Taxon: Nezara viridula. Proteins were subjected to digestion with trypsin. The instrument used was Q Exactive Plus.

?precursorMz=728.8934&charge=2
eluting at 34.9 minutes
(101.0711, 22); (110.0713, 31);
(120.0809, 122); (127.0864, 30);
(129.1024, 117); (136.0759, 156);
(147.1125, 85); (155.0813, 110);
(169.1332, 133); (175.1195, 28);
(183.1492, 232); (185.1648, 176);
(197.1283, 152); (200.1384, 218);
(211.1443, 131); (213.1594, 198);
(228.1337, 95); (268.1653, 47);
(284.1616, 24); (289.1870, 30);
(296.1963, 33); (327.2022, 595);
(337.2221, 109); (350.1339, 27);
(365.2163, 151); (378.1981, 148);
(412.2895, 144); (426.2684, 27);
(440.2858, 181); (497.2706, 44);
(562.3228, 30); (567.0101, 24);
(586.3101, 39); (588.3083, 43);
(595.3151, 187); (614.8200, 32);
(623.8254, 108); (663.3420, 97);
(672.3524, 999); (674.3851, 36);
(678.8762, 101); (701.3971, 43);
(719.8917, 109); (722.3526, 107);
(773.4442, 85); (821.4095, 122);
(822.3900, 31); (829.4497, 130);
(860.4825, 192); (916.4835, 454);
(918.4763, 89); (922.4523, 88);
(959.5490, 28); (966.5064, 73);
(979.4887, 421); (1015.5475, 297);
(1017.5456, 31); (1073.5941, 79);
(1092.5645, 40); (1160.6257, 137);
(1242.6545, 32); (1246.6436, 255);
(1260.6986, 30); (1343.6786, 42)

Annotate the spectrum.
y14^2+ at 672.3524; y10 at 979.4887; y13 at 1246.6436; a2 at 183.1492; y12^2+ at 595.3151; b4 at 365.2163; y4 at 378.1981; b2 at 211.1443; y8 at 821.4095; y1-18 at 129.1024; PG internal at 155.0813; precursor-18^2+ at 719.8917; a4 at 337.2221; y13^2+ at 623.8254; y7 at 722.3526; y14-18^2+ at 663.3420; y9 at 922.4523; y1 at 147.1125; b10 at 966.5064; b3 at 268.1653; y14 at 1343.6786; y11 at 1092.5645; y12-18^2+ at 586.3101; y13-18^2+ at 614.8200; PG-28 internal at 127.0864; y6 at 562.3228

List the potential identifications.
  IPGPIGTVC(cam)AISGSK: 99%
Looks chimeric with: IVNIVSGALNNAAAK (2+), giving b2 at 213.1594; y3 at 289.1870; b3 at 327.2022; b4 at 440.2858; y6 at 588.3083; y7 at 701.3971; y9 at 829.4497; y10 at 916.4835; y11 at 1015.5475